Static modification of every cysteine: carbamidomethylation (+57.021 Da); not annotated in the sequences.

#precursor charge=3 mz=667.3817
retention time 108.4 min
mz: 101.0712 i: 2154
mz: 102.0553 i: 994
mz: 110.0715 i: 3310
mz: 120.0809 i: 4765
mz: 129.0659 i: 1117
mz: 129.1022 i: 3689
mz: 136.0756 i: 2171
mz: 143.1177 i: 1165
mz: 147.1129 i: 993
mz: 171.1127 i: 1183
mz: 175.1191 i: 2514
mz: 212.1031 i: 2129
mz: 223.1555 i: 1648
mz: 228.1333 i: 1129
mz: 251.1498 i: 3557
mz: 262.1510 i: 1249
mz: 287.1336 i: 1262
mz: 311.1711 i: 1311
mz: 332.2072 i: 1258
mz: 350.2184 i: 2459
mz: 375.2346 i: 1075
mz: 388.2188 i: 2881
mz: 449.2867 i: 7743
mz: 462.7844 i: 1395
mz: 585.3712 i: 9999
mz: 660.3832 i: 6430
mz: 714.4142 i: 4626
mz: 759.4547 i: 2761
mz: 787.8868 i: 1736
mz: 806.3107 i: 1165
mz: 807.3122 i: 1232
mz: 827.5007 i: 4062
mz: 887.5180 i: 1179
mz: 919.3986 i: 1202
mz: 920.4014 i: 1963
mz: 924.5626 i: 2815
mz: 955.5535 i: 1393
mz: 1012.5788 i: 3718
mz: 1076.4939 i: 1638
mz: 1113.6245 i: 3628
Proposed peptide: HLVVPNVQTGQLEPLLSR
Confidence: confident
Calculated mass: 1999.1215 Da
Protein match: Proline dehydrogenase 1, mitochondrial (Prodh, Q9WU79)
Residues whose order the peaks leave open: H1-L2, P5-N6, P14-L15
Assignments: 175.1191 y1+; 262.1510 y2+; 375.2346 y3+; 585.3712 y5+; 714.4142 y6+; 827.5007 y7+; 955.5535 y8+; 1012.5788 y9+; 1113.6245 y10+; 251.1498 b2+; 350.2184 b3+; 449.2867 b4+; 660.3832 b6+; 759.4547 b7+; 887.5180 b8+; 332.2072 b3-H2O+; 223.1555 a2+; 212.1031 int. PN; 228.1333 int. VQ; 287.1336 int. QTG; 311.1711 int. VPN; 101.0712 Q immonium; 102.0553 E immonium; 110.0715 H immonium

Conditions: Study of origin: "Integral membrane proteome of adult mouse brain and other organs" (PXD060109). Organism: Mus musculus. The sample: genotype: wild type; material: forebrain; extract: integral membrane fraction (carbonate-extracted); time: adult. Protein digestion was performed with trypsin.